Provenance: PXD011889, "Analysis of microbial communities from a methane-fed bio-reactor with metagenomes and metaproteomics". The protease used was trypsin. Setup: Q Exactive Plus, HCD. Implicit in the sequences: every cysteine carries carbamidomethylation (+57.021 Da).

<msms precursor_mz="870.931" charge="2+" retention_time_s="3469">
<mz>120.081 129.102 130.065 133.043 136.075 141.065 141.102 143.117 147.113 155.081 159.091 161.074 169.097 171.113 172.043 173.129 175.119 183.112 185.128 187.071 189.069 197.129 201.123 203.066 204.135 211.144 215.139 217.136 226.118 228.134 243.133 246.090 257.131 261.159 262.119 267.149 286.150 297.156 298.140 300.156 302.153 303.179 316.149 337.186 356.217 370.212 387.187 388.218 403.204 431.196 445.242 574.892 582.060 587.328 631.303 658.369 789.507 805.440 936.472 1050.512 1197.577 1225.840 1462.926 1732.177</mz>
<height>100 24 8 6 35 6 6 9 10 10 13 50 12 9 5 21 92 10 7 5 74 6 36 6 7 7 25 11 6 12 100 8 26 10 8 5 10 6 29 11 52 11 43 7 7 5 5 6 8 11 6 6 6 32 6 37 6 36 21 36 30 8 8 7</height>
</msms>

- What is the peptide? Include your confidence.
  {"GMLELFNMFAGGAVQR": "99%"}

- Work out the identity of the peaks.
  175.119 y1+, 303.179 y2+, 587.328 y6+, 658.369 y7+, 805.440 y8+, 936.472 y9+, 1050.512 y10+, 1197.577 y11+, 189.069 b2+, 302.153 b3+, 431.196 b4+, 286.150 y2-NH3+, 161.074 a2+, 403.204 a4+, 143.117 internal-AV-CO, 171.113 internal-AV, 215.139 internal-LE-CO, 228.134 internal-VQ, 243.133 internal-LE, 246.090 internal-NM, 261.159 internal-LF, 262.119 internal-FN, 356.217 internal-LEL, 120.081 immonium F

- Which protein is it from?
  Protein translocase subunit SecY (prlA, A0A9W6GWT5, Methylocystis echinoides), residues 63 to 78; it is shared, with other genes numbering 1.

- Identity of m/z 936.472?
  That peak, m/z 936.472, is y9+: the last 9 residues (MFAGGAVQR), charge 1+.

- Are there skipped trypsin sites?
  No missed cleavages.